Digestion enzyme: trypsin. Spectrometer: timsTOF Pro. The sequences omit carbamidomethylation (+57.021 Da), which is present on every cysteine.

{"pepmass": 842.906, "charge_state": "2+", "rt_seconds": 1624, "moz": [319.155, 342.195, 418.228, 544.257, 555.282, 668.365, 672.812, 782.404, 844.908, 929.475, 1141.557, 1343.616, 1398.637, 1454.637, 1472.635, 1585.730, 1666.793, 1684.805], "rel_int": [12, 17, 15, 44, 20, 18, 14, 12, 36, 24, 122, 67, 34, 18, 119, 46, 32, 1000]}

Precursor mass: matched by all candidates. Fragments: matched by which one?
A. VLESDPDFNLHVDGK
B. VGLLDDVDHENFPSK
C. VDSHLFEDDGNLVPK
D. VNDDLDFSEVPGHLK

Answer: A

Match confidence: 99%
Assignments:
1684.805 precursor
1141.557 y10
1472.635 y13
1343.616 y12
1585.730 y14
544.257 b5
929.475 y8
555.282 y5
668.365 y6
1454.637 y13-H2O
342.195 b3
418.228 y4
319.155 y3
782.404 y7